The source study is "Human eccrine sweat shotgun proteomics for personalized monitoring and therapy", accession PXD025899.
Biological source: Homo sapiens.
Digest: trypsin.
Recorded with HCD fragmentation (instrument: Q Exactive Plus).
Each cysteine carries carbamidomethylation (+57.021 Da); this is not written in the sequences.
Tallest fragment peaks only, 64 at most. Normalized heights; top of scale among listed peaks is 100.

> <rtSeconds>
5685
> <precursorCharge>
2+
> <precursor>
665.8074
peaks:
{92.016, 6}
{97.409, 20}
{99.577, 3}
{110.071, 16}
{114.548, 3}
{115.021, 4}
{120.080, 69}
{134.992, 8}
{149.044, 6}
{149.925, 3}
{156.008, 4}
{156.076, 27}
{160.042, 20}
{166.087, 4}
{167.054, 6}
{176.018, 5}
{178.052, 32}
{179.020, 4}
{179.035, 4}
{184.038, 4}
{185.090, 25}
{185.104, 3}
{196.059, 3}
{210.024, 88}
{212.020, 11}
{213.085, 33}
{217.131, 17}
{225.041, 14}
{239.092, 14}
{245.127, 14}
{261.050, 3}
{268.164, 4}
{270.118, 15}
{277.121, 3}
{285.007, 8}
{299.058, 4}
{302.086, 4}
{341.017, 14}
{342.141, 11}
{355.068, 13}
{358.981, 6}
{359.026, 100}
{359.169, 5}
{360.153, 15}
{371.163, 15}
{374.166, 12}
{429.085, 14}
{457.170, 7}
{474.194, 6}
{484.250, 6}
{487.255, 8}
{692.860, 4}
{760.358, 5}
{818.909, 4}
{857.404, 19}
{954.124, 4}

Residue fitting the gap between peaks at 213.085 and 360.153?
The separation is 147.068, consistent with phenylalanine (F) at residue mass 147.068.

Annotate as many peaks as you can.
156.08 -> y1, 270.12 -> y2, 371.16 -> y3, 484.25 -> y4, 760.36 -> y6, 857.40 -> y7, 213.09 -> b2, 360.15 -> b3, 474.19 -> b4, 342.14 -> b3-H2O, 457.17 -> b4-NH3, 185.09 -> a2, 359.17 -> int. PFN, 374.17 -> int. PFE, 487.26 -> int. PFEL, 110.07 -> imm. H, 120.08 -> imm. F

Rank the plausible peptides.
DPFNPFELTNH
Est. probability: 99%
Lower-ranked matches: none in contention

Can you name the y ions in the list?
y1, y2, y3, y4, y6 and y7.

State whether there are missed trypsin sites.
Zero.